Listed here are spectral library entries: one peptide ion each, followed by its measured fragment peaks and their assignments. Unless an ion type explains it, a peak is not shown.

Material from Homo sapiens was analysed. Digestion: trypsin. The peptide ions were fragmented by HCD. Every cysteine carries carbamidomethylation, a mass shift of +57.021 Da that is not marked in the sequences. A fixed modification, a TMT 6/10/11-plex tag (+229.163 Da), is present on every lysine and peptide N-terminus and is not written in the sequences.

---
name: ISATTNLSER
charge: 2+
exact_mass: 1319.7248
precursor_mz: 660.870
mz_values: [112.09, 158.09, 175.12, 230.17, 287.14, 304.16, 315.26, 343.25, 374.17, 430.29, 501.32, 584.36, 602.37, 651.86, 685.41, 703.42, 789.47, 817.46, 820.42, 891.46, 902.55, 930.55, 978.49, 1017.57]
intensity_values: [10, 11, 51, 100, 4, 4, 24, 31, 6, 11, 8, 4, 8, 7, 5, 12, 4, 29, 5, 8, 4, 7, 40, 5]
annotation: ["immonium R-NH3", "y1-NH3", "y1", "intact tag", "y2-NH3", "y2", "a1", "b1", "y3-NH3", "b2", "b3", "b4-H2O", "b4", "parent-H2O(2+)", "b5-H2O", "b5", "a6", "b6", "y7", "y8", "a7", "b7", "y9", "b8"]
Chance of being right: 0.99

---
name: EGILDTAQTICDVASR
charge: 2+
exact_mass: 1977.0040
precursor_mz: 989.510
mz_values: [158.09, 175.12, 230.17, 245.12, 258.14, 276.06, 316.16, 331.22, 333.19, 359.21, 375.13, 416.23, 432.26, 501.32, 529.32, 547.28, 642.40, 707.31, 757.43, 820.40, 858.48, 921.45, 929.51, 980.50, 1049.50, 1057.57, 1120.54, 1140.61, 1158.62, 1203.58, 1221.59, 1336.61, 1449.70, 1546.76, 1562.78, 1619.80]
intensity_values: [9, 51, 57, 14, 16, 9, 10, 28, 10, 39, 9, 53, 100, 43, 54, 10, 24, 9, 80, 7, 22, 12, 30, 21, 12, 25, 18, 12, 17, 6, 91, 31, 37, 20, 6, 27]
annotation: ["y1-NH3", "y1", "intact tag", "y2-NH3", "internal VAS", "internal CD", "y3-NH3", "a1", "y3", "b1", "internal CDV", "b2", "y4", "a3", "b3", "y5", "b4", "y6", "b5", "y7", "b6", "y8", "b7", "parent-H2O(2+)", "y9", "b8", "y10", "b9-H2O", "b9", "y11-H2O", "y11", "y12", "y13", "b12", "y14", "y15"]
Chance of being right: 0.99

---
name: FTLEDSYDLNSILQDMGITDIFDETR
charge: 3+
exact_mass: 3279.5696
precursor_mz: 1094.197
mz_values: [120.08, 136.08, 158.09, 175.12, 184.07, 201.12, 202.08, 229.12, 230.17, 242.15, 244.09, 276.17, 279.10, 297.16, 315.17, 349.24, 357.18, 366.13, 377.24, 387.20, 405.21, 432.16, 478.29, 481.16, 520.24, 591.37, 667.31, 720.41, 780.39, 835.44, 895.42, 904.46, 922.47, 996.47, 1067.53, 1085.53, 1109.55, 1166.57, 1182.54, 1200.56, 1297.61, 1313.64, 1412.64, 1427.70, 1496.71, 1514.73, 1523.68, 1540.71, 1653.78]
intensity_values: [8, 32, 4, 13, 7, 8, 12, 6, 9, 7, 11, 27, 8, 12, 5, 5, 8, 12, 6, 4, 27, 4, 12, 6, 11, 14, 16, 30, 41, 50, 14, 19, 38, 40, 4, 14, 9, 37, 7, 100, 21, 22, 21, 16, 25, 11, 10, 13, 16]
annotation: ["immonium F", "immonium Y", "y1-NH3", "y1", "internal NS-H2O", "internal SI", "internal NS", "internal DL", "intact tag", "internal LQ", "internal QD", "y2", "internal YD", "internal LNS-H2O", "internal LNS", "a1", "internal LQD", "internal DSY", "b1", "y3-H2O", "y3", "internal QDMG", "b2", "internal DSYD", "y4", "b3", "y5", "b4", "y6", "b5", "y7", "b6-H2O", "b6", "y8", "b7-H2O", "b7", "y9", "y10", "b8-H2O", "b8", "y11", "b9", "y12", "b10", "b11-H2O", "b11", "y13-NH3", "y13", "y14"]
Chance of being right: 0.99

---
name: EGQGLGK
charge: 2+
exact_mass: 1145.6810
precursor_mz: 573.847
mz_values: [230.17, 243.11, 331.22, 359.21, 376.28, 416.24, 433.30, 516.30, 544.29, 546.38, 601.31, 603.40, 771.42, 788.48]
intensity_values: [100, 5, 16, 18, 13, 11, 22, 10, 14, 5, 20, 13, 5, 10]
annotation: ["intact tag", "internal GQG", "a1", "b1", "y1", "b2", "y2", "a3", "b3", "y3", "b4", "y4", "b6", "y6"]
Chance of being right: 0.99

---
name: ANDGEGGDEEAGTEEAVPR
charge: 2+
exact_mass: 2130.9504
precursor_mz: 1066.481
mz_values: [175.12, 230.17, 255.15, 259.09, 272.17, 273.21, 301.21, 371.24, 415.25, 417.16, 442.28, 530.28, 571.32, 587.30, 688.34, 716.34, 773.36, 801.41, 830.39, 858.43, 929.47, 945.41, 1057.48, 1058.51, 1074.45, 1169.54, 1175.50, 1187.55, 1203.49, 1274.54, 1302.57, 1331.55, 1359.60, 1416.62, 1545.66, 1561.64, 1602.69, 1690.68, 1717.73, 1761.73, 1831.77, 1860.80]
intensity_values: [15, 65, 37, 7, 45, 22, 30, 8, 20, 5, 43, 100, 21, 12, 16, 34, 13, 6, 9, 17, 35, 45, 22, 17, 20, 6, 5, 46, 29, 16, 5, 11, 11, 34, 7, 10, 89, 11, 12, 12, 14, 7]
annotation: ["y1", "intact tag", "y2-NH3", "internal EE", "y2", "a1", "b1", "y3", "b2", "internal GTEE", "y4", "b3", "y5", "b4", "a5", "b5", "b6", "y7", "b7", "y8", "y9", "b8", "parent-H2O(2+)", "y10", "b9", "y11-H2O", "a10", "y11", "b10", "b11", "y12", "b12", "y13", "y14", "y15", "b14", "y16", "b15", "y17", "b16", "y18", "b17"]
Chance of being right: 0.99